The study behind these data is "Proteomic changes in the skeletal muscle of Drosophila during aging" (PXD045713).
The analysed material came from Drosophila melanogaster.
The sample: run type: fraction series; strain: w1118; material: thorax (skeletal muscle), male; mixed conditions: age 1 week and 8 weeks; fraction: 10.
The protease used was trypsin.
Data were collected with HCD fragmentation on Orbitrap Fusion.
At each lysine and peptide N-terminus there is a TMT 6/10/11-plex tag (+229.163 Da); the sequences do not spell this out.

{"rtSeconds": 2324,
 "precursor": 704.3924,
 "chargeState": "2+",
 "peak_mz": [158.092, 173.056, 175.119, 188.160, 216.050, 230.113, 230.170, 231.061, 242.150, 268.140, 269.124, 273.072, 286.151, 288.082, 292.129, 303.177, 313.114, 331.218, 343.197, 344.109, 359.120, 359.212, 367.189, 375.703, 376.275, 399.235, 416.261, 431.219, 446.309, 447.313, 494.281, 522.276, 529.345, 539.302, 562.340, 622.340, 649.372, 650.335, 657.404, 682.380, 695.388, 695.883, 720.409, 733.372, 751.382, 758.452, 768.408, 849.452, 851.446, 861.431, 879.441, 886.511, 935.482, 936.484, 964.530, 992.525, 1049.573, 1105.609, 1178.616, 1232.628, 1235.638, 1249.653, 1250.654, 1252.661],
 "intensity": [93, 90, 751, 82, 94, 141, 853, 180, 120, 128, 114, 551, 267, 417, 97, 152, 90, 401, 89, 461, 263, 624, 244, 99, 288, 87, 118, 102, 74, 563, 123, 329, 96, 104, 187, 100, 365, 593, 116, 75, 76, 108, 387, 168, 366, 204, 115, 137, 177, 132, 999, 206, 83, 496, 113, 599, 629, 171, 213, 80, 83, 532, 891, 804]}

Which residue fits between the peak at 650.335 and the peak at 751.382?
Observed 101.047, residue mass 101.048, matched to threonine (T).

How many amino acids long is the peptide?
9 residues.

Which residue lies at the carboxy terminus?
Arginine, i.e. R.

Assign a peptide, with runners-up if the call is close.
EYQTQLIQR
Certainty: almost certain

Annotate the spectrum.
879.44: b5+, 230.17: cleaved tag, 175.12: y1+, 1049.57: y8+, 359.21: b1+, 992.53: b6+, 650.34: b3+, 331.22: a1+, 751.38: b4+, 522.28: b2+, 286.15: y2-NH3+, 886.51: y7+, 758.45: y6+, 851.45: a5+, 1105.61: b7+, 733.37: b4-H2O+, 303.18: y2+, 230.11: internal-QT, 861.43: b5-H2O+, 494.28: a2+, 242.15: internal-QL, 416.26: y3+, 657.40: y5+, 964.53: a6+, 695.88: parent-NH3++, 622.34: a3+, 292.13: internal-YQ, 529.35: y4+, 158.09: y1-NH3+, 343.20: internal-TQL, 399.24: y3-NH3+, 695.39: parent-H2O++

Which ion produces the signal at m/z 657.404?
m/z 657.404 is labelled y5+, which refers to the last 5 residues (QLIQR), charge 1+.

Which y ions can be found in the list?
y1, y2, y3, y4, y5, y6, y7 and y8.

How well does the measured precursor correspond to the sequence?
We calculate m/z 704.3933, so the error is -1.3 ppm.

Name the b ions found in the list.
b1, b2, b3, b4, b5, b6 and b7.